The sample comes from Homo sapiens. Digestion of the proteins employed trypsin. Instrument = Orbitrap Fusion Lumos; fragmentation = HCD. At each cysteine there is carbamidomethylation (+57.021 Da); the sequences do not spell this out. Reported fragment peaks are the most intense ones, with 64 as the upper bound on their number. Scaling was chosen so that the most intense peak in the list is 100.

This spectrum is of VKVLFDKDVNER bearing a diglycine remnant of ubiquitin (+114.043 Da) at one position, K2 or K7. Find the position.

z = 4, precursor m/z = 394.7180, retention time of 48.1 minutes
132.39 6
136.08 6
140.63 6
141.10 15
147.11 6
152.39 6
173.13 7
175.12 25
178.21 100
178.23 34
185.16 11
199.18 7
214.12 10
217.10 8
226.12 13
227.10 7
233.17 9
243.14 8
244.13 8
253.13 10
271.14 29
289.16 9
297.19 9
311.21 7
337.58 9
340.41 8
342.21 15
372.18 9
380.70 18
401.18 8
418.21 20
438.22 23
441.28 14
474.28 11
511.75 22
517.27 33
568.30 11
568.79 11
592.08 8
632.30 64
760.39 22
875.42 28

The ions y7^2 at 438.22, y8^2 at 511.75 and y7 at 875.42 fit K2 and not K7. With the modification at K2, the peptide reads VK(+114.04)VLFDKDVNER.

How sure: secure, 99%
Fragment matches: y1 (175.12) | VN internal (214.12) | DK internal (244.13) | b2 (342.21) | y6-NH3^2 (372.18) | y6^2 (380.70) | y3-NH3 (401.18) | y3 (418.21) | y7^2 (438.22) | b3 (441.28) | y8^2 (511.75) | y4 (517.27) | y9^2 (568.30) | y5 (632.30) | y6 (760.39) | y7 (875.42)